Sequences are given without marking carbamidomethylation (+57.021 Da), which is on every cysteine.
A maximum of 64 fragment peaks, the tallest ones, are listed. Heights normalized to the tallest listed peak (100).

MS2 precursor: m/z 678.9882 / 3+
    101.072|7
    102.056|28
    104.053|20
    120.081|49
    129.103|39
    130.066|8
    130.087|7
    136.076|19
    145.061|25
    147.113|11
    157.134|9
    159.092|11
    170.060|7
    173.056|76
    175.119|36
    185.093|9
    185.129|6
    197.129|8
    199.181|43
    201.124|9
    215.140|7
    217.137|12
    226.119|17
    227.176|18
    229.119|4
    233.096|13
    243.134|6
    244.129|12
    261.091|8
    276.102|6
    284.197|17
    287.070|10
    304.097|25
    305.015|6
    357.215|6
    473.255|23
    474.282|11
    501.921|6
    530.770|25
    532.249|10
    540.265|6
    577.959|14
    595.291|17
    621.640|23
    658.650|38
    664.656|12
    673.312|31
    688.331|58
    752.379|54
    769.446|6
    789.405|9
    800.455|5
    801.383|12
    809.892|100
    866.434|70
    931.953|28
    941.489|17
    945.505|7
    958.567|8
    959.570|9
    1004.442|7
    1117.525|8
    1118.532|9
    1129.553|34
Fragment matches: y1 +R (175.119); y3 +WL (474.282); y5 +WE (789.405); y6 +R (945.505); y6(2+) (473.255); y7(2+) +D (530.770); y8(2+) +E (595.291); y9(2+) +W (688.331); y10(2+) +K (752.379); y11(2+) +D (809.892); y11(3+) (540.265); y12(2+) +I (866.434); y12(3+) (577.959); y13(2+) +M (931.953); y13(3+) (621.640); b1 +[Carbamyl]-E (173.056); b2 +M (304.097); y11-NH3(2+) (801.383); a1 (145.061); a2 (276.102); prec-NH3(3+) (673.312); ID-CO internal (201.124); ID internal (229.119); DK internal (244.129); IDK internal (357.215); imm E (102.056); imm M (104.053); imm W (159.092)
Rank 1: [Carbamyl]-EMIDKWEDRWEWLR - 0.99
Calculated monoisotopic mass: 2033.9418 Da | Share of listed intensity explained: 59% | Bond coverage: 11 of 13 | Neutral mass: 2033.943 Da

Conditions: Sample from Homo sapiens. Experimental condition: material: kidney tissue; method: LC-MS/MS, Q Exactive HF. The peptides come from proteins digested with trypsin. The data were collected using HCD fragmentation.